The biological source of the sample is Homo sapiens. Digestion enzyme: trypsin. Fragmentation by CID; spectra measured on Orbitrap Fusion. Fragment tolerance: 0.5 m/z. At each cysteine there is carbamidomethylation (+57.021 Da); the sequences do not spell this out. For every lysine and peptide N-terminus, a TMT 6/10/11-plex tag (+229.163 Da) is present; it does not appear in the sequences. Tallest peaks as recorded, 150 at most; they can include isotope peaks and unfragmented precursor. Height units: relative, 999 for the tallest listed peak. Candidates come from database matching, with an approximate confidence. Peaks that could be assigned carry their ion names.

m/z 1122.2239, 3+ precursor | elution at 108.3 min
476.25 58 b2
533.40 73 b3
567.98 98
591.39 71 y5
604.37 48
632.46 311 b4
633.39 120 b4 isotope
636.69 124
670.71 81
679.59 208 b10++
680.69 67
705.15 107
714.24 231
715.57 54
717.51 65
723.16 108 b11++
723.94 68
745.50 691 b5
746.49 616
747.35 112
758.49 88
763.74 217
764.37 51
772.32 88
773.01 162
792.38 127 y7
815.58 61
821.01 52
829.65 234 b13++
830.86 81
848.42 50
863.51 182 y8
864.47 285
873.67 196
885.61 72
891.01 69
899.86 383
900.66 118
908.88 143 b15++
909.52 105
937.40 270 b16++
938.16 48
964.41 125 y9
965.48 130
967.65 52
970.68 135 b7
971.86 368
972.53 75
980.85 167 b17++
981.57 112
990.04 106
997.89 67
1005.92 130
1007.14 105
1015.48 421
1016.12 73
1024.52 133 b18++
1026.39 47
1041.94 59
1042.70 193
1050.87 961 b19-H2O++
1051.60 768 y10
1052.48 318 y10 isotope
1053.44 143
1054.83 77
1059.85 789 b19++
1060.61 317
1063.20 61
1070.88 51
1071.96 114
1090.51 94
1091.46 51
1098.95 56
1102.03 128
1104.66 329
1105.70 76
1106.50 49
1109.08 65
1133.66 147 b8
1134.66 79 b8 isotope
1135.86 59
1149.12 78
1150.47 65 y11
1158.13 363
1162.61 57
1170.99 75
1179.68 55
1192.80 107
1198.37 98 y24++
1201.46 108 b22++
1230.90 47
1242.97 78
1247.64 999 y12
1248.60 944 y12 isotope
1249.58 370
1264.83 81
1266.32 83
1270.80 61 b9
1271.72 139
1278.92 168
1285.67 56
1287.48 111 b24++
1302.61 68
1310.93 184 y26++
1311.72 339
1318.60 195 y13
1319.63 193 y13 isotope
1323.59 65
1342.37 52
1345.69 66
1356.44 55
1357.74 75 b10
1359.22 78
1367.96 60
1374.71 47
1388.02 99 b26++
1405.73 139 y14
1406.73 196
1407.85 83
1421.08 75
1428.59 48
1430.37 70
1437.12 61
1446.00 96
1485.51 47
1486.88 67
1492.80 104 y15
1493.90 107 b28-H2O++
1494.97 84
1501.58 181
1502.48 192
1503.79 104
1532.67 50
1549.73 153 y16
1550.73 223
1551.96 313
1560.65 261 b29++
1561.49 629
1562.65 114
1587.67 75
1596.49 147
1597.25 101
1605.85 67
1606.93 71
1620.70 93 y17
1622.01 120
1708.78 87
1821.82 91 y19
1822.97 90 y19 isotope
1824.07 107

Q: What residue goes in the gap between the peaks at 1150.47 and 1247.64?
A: The gap equals 97.17 and corresponds to proline (P), which has a residue mass of 97.05.

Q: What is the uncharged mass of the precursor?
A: Neutral mass = 3 × (m/z − 1.00728) = 3363.650 Da.

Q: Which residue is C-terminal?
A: The residue is arginine (R).

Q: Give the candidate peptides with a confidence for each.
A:
1. FVGVIPQYHSSVNSAGSSAPVSTANSTEDAR (99%)

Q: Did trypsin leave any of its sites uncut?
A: Zero missed sites.

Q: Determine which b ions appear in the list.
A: b2, b3, b4, b5, b7, b8, b9, b10, b11, b13, b15, b16, b17, b18, b19, b22, b24, b26 and b29.

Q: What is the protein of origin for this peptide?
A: Raftlin (RFTN1, Q14699), residues 158 to 188.